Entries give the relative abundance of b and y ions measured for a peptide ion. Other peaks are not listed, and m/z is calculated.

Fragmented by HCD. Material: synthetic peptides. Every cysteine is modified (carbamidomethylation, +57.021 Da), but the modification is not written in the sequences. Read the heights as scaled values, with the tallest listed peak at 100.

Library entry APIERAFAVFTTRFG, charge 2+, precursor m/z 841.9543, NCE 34
169.097/69% <b2>; 282.181/32% <b3>;
567.325/30% <b5>; 636.846/97% <y11^2>;
728.373/71% <y6>; 730.904/78% <b13^2>;
785.430/32% <b7>; 806.436/63% <y14^2>;
827.441/31% <y7>; 856.468/30% <b8>;
898.478/41% <y8>; 955.536/82% <b9>;
1045.547/65% <y9>; 1102.604/52% <b10>;
1116.584/100% <y10>

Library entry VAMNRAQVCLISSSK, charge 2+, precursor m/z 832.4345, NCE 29
147.113/29% <y1>; 234.145/52% <y2>;
321.177/53% <y3>; 408.209/100% <y4>;
515.750/42% <b9^2>; 521.293/17% <y5>;
572.292/47% <b10^2>; 572.297/47% <b5>;
771.393/10% <b7>; 794.408/31% <y7>;
870.461/43% <b8>; 1143.576/46% <b10>;
1256.660/77% <b11>; 1343.692/33% <b12>;
1430.724/27% <b13>

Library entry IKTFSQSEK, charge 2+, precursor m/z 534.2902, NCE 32
147.113/21% <y1>; 242.186/22% <b2>;
276.155/2% <y2>; 343.234/4% <b3>;
363.187/10% <y3>; 477.748/55% <y8^2>;
491.246/5% <y4>; 578.278/19% <y5>;
705.393/1% <b6>; 725.346/24% <y6>;
826.394/100% <y7>; 921.468/1% <b8>;
954.489/11% <y8>

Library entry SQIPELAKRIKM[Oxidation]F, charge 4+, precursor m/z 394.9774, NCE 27
166.086/7% <y1>; 216.098/25% <b2>;
313.122/3% <y2>; 329.182/5% <b3>;
341.544/3% <y8^3>; 416.909/100% <y10^3>;
419.752/3% <y6^2>; 426.235/1% <b4>;
441.217/1% <y3>; 454.604/9% <y11^3>;
455.271/15% <y7^2>; 511.813/18% <y8^2>;
555.277/1% <b5>; 576.334/16% <y9^2>;
624.860/70% <y10^2>; 710.402/1% <y5>;
838.497/1% <y6>; 909.534/2% <y7>;
1022.618/2% <y8>

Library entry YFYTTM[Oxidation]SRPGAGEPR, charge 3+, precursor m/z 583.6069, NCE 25
175.119/1% <y1>; 272.172/11% <y2>;
311.139/21% <b2>; 342.177/1% <y7^2>;
420.228/1% <y8^2>; 458.236/1% <y4>;
463.744/2% <y9^2>; 474.202/2% <b3>;
533.737/1% <b8^2>; 537.261/3% <y10^2>;
575.250/1% <b4>; 586.294/1% <y6>;
587.785/13% <y11^2>; 638.309/31% <y12^2>;
676.298/1% <b5>; 683.347/3% <y7>;
719.841/100% <y13^2>; 739.324/1% <b13^2>;
793.375/13% <y14^2>; 823.333/1% <b6>;
1066.466/1% <b8>

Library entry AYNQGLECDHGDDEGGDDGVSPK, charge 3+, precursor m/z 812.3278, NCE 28
147.113/5% <y1>; 235.108/31% <b2>;
244.166/25% <y2>; 331.198/19% <y3>;
349.151/16% <b3>; 477.209/10% <b4>;
487.287/20% <y5>; 534.231/3% <b5>;
594.741/2% <b10^2>; 602.314/11% <y6>;
647.315/8% <b6>; 692.784/7% <y14^2>;
750.298/7% <y15^2>; 774.363/5% <y8>;
830.313/19% <y16^2>; 831.384/16% <y9>;
894.834/34% <y17^2>; 951.376/28% <y18^2>;
960.427/12% <y10>; 979.887/100% <y19^2>;
1043.916/12% <y20^2>; 1075.454/7% <y11>;
1100.938/34% <y21^2>; 1188.474/6% <b10>;
1190.481/3% <y12>; 1247.502/9% <y13>

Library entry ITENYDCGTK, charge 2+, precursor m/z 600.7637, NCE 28
147.113/6% <y1>; 215.139/52% <b2>;
248.160/4% <y2>; 305.182/11% <y3>;
344.182/2% <b3>; 372.155/2% <y6^2>;
429.177/2% <y7^2>; 458.225/3% <b4>;
465.213/31% <y4>; 493.698/4% <y8^2>;
544.222/21% <y9^2>; 580.240/33% <y5>;
621.288/2% <b5>; 736.315/1% <b6>;
743.303/31% <y6>; 857.346/65% <y7>;
896.345/1% <b7>; 986.388/100% <y8>;
1054.415/1% <b9>; 1087.436/70% <y9>